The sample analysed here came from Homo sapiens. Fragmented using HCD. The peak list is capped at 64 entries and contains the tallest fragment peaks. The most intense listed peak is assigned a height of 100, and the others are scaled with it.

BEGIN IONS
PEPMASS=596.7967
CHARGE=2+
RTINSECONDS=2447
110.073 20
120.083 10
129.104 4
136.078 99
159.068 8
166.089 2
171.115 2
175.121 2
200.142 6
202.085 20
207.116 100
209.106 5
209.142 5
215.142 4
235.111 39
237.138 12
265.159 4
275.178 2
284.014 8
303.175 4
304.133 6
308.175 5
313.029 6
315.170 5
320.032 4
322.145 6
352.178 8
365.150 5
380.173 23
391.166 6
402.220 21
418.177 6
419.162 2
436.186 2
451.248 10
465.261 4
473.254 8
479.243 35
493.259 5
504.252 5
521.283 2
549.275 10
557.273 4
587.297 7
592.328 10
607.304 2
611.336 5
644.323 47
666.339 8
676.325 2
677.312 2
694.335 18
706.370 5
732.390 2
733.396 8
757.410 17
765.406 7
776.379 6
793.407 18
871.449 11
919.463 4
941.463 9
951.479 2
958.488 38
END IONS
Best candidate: AYSNLGNAHVF 0.99
Modified residues: none
Elemental formula: C54H77N15O16
Precursor error: +9.7 ppm
Share of listed intensity explained: 71%
Cleavages seen: 9 of 10
Protein's organism: Homo sapiens
Precursor neutral mass: 1191.579 Da
Annotated peaks: 166.089: y1; 265.159: y2; 402.220: y3; 473.254: y4; 587.297: y5; 644.323: y6; 757.410: y7; 871.449: y8; 958.488: y9; 235.111: b2; 322.145: b3; 436.186: b4; 549.275: b5; 941.463: y9-NH3; 304.133: b3-H2O; 418.177: b4-H2O; 419.162: b4-NH3; 207.116: a2; 521.283: a5; 171.115: internal LG; 202.085: internal SN; 209.106: internal AH; 209.142: internal HV-CO; 237.138: internal HV; 308.175: internal AHV; 315.170: internal SNL; 365.150: internal YSN; 380.173: internal GNAH; 110.073: imm H; 120.083: imm F; 136.078: imm Y